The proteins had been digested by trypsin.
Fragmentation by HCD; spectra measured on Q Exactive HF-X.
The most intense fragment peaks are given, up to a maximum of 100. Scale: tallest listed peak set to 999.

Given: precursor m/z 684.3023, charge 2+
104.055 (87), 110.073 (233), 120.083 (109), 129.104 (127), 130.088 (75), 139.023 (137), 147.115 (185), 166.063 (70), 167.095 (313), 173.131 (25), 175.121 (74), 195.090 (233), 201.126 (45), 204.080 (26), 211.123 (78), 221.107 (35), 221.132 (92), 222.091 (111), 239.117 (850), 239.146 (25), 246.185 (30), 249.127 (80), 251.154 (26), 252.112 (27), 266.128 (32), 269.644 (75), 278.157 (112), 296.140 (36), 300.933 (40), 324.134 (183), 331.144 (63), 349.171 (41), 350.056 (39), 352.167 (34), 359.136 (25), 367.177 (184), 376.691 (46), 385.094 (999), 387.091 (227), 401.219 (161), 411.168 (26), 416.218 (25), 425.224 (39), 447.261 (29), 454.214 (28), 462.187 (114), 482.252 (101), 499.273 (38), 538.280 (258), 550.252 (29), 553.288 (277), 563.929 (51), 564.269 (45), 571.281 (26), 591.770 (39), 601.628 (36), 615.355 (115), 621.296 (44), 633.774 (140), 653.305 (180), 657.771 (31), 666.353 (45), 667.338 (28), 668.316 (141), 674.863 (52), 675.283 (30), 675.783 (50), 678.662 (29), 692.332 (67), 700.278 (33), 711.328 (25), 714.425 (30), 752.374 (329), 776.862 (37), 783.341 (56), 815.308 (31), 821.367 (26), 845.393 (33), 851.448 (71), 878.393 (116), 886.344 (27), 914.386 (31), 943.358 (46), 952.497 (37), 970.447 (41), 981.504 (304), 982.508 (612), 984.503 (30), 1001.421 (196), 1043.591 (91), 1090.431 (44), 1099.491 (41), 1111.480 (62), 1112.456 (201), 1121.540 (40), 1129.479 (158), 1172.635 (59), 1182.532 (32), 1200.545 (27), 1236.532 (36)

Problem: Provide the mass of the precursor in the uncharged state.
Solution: (m/z − 1.00728) × 2 = 1366.590 Da.

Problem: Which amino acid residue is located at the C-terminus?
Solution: Lysine (K).

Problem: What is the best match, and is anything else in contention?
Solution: THQSMDN[+0.9840]AGFMK, secure, 99%

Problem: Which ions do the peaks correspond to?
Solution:
* 104.06 = Imm-M
* 110.07 = Imm-H
* 120.08 = Imm-F
* 129.10 = y1-18
* 130.09 = y1-17
* 147.12 = y1
* 211.12 = a2
* 221.11 = b2-18
* 239.12 = b2
* 278.16 = y2
* 367.18 = b3
* 425.22 = y3
* 454.21 = b4
* 482.25 = y4
* 553.29 = y5
* 633.77 = y11^2+
* 668.32 = y6
* 675.78 = precursor-17^2+
* 700.28 = b6
* 783.34 = y7
* 815.31 = b7
* 886.34 = b8
* 914.39 = y8
* 1001.42 = y9
* 1090.43 = b10
* 1112.46 = y10-17
* 1129.48 = y10

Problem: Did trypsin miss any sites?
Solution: None were missed.

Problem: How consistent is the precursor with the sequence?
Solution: The calculated value is m/z 684.2896, and the resulting error is +18.6 ppm.

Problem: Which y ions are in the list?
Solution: y1, y2, y3, y4, y5, y6, y7, y8, y9, y10 and y11.

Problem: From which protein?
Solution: Acetolactate synthase AlsS (CNY62_11360, A0A1D2LI52, Brochothrix thermosphacta), residues 119 to 130; number of other genes with the same peptide: 1.